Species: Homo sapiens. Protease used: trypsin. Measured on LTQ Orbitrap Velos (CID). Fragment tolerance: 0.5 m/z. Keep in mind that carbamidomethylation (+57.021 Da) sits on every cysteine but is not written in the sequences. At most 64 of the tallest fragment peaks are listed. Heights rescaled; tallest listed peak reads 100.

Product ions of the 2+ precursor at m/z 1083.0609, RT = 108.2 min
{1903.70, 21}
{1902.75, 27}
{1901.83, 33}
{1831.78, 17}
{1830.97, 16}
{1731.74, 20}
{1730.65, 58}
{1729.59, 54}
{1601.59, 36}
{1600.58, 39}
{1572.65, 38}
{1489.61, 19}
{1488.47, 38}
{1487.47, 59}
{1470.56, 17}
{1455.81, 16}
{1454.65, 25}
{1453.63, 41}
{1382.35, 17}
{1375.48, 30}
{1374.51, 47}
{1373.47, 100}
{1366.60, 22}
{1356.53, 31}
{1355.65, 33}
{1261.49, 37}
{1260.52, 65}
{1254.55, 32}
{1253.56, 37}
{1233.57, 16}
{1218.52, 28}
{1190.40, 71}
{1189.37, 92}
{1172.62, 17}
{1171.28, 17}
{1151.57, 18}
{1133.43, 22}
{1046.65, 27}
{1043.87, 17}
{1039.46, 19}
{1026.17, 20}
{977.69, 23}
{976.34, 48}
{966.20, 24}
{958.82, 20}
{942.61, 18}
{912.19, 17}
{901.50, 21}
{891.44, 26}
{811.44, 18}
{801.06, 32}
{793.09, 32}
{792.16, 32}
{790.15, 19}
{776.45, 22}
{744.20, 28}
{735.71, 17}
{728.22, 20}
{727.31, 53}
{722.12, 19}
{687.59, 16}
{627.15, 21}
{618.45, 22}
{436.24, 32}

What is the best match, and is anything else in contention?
{"AYTNFDAER(+6.02)DALNIETAIK(+4.03)": 0.99}

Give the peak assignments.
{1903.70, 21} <?>
{1902.75, 27} <b17 13C>
{1901.83, 33} <b17>
{1831.78, 17} <?>
{1830.97, 16} <?>
{1731.74, 20} <?>
{1730.65, 58} <b15 13C>
{1729.59, 54} <b15>
{1601.59, 36} <b14 13C>
{1600.58, 39} <b14>
{1572.65, 38} <?>
{1489.61, 19} <?>
{1488.47, 38} <b13 13C>
{1487.47, 59} <b13>
{1470.56, 17} <b13-NH3>
{1455.81, 16} <?>
{1454.65, 25} <y13 13C>
{1453.63, 41} <y13>
{1382.35, 17} <?>
{1375.48, 30} <?>
{1374.51, 47} <b12 13C>
{1373.47, 100} <b12>
{1366.60, 22} <?>
{1356.53, 31} <?>
{1355.65, 33} <?>
{1261.49, 37} <b11 13C>
{1260.52, 65} <b11>
{1254.55, 32} <y11 13C>
{1253.56, 37} <y11>
{1233.57, 16} <?>
{1218.52, 28} <?>
{1190.40, 71} <b10 13C>
{1189.37, 92} <b10>
{1172.62, 17} <?>
{1171.28, 17} <b10-H2O>
{1151.57, 18} <?>
{1133.43, 22} <?>
{1046.65, 27} <?>
{1043.87, 17} <?>
{1039.46, 19} <?>
{1026.17, 20} <?>
{977.69, 23} <?>
{976.34, 48} <y9>
{966.20, 24} <?>
{958.82, 20} <?>
{942.61, 18} <?>
{912.19, 17} <b8>
{901.50, 21} <?>
{891.44, 26} <?>
{811.44, 18} <?>
{801.06, 32} <?>
{793.09, 32} <?>
{792.16, 32} <y7>
{790.15, 19} <?>
{776.45, 22} <?>
{744.20, 28} <b13++>
{735.71, 17} <?>
{728.22, 20} <?>
{727.31, 53} <y13++>
{722.12, 19} <?>
{687.59, 16} <?>
{627.15, 21} <y11++>
{618.45, 22} <?>
{436.24, 32} <y4>

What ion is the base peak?
It is b12 at m/z 1373.47: the first 12 residues (AYTNFDAERDAL), charge 1+.

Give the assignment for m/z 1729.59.
The signal at m/z 1729.59 corresponds to b15, namely the first 15 residues (AYTNFDAERDALNIE), charge 1+.

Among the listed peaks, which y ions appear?
y4, y7, y9, y11 and y13.